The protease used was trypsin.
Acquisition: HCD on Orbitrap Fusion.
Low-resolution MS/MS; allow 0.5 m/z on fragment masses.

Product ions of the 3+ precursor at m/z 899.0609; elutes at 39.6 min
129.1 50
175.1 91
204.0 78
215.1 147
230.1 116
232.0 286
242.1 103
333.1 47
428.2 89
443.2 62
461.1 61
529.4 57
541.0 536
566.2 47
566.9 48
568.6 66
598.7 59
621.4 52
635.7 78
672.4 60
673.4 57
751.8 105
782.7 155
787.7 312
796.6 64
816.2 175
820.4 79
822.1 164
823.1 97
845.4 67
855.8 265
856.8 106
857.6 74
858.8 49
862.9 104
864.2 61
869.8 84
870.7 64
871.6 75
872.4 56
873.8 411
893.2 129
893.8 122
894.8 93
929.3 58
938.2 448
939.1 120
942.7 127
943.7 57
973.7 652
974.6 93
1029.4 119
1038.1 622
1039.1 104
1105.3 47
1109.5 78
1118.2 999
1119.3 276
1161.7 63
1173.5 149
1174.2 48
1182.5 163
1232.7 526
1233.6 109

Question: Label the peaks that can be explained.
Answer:
y1 175.1
y9²⁺ 541.0
y12²⁺ 751.8
y13²⁺ 787.7
y15²⁺ 873.8
y16²⁺ 938.2
y17²⁺ 973.7
y18²⁺ 1038.1
y19²⁺ 1118.2
y20²⁺ 1182.5
y21²⁺ 1232.7
y21³⁺ 822.1
b2 232.0
b3 333.1
b4 461.1
b5 621.4
b4-H2O 443.2
a2 204.0
y20-NH3²⁺ or y20-H2O²⁺ 1173.5
parent-H2O³⁺ 893.2

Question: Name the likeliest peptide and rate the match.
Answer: AC(cam)TQC(cam)EAEGDAC(cam)FDPERNPALKR (confidence 0.99)

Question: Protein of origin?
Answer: Vitamin B12-dependent ribonucleotide reductase (KEC54_06265, A0AAX3WK31), residues 324 to 346 (other genes whose proteins hold it: 2).

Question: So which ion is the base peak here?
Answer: m/z 1118.2 is labelled y19²⁺, which refers to the last 19 residues (CEAEGDACFDPERNPALKR), charge 2+.